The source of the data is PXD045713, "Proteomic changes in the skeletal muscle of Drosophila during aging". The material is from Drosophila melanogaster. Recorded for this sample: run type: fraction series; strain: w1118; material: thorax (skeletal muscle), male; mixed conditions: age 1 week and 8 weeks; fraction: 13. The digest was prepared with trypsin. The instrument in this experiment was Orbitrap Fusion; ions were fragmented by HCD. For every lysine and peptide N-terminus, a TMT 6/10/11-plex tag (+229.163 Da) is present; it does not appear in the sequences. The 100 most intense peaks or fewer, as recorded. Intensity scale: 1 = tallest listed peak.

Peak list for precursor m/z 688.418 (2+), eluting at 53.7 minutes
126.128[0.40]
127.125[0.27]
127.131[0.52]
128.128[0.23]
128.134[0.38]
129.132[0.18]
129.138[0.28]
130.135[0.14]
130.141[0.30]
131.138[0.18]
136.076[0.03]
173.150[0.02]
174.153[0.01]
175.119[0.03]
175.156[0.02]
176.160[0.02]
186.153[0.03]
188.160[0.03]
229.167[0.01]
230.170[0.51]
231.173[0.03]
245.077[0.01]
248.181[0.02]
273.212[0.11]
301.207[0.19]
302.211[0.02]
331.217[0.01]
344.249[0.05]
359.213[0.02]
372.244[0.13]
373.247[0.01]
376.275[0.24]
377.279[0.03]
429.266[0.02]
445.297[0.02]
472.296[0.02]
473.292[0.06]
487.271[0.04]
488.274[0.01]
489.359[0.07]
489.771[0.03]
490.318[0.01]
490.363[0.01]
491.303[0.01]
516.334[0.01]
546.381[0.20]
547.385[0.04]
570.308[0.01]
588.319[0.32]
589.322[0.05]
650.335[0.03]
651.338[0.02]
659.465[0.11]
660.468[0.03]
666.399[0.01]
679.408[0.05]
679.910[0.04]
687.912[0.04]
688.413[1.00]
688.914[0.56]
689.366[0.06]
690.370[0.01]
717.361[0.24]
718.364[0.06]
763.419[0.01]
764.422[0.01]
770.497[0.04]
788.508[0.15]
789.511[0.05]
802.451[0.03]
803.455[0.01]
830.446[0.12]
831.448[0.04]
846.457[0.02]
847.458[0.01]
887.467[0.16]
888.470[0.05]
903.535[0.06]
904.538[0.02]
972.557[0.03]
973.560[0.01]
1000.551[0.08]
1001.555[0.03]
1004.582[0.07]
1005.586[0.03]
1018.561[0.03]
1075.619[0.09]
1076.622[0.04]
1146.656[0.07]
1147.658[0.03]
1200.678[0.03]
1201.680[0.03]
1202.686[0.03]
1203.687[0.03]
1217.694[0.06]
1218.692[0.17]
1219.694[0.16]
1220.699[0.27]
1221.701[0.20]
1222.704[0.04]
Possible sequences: {"AATDELGLK": "high"}
Modified residues: only the fixed ones
Explained intensity: 83%
Backbone bonds with an ion: 8 of 8
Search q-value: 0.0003
Neutral mass: 1374.821 Da
Order not fixed by the main ion series: none
Peaks accounted for: 376.28: y(1) | 489.36: y(2) | 546.38: y(3) | 659.47: y(4) | 788.51: y(5) | 903.54: y(6) | 1004.58: y(7) | 1075.62: y(8) | 301.21: b(1) | 372.24: b(2) | 473.29: b(3) | 588.32: b(4) | 717.36: b(5) | 830.45: b(6) | 887.47: b(7) | 1000.55: b(8) | 770.50: y(5)-H2O | 570.31: b(4)-H2O | 273.21: a(1) | 344.25: a(2) | 445.30: a(3) | 689.37: a(5) | 802.45: a(6) | 972.56: a(8) | 679.41: precursor-H2O++ | 688.41: precursor++ | 245.08: internal-DE | 230.17: tag ion | 126.13: tag reporter | 127.13: tag reporter | 127.13: tag reporter | 128.13: tag reporter | 128.13: tag reporter | 129.13: tag reporter | 129.14: tag reporter | 130.14: tag reporter | 130.14: tag reporter | 131.14: tag reporter | 231.17: tag ion M+1 | 302.21: b(1) M+1 | 373.25: b(2) M+1 | 377.28: y(1) M+1 | 490.36: y(2) M+1 | 547.39: y(3) M+1 | 589.32: b(4) M+1 | 660.47: y(4) M+1 | 679.91: precursor-H2O++ M+1 | 688.91: precursor++ M+1 | 690.37: a(5) M+1 | 718.36: b(5) M+1 | 789.51: y(5) M+1 | 803.46: a(6) M+1 | 831.45: b(6) M+1 | 888.47: b(7) M+1 | 904.54: y(6) M+1 | 973.56: a(8) M+1 | 1001.56: b(8) M+1 | 1005.59: y(7) M+1 | 1076.62: y(8) M+1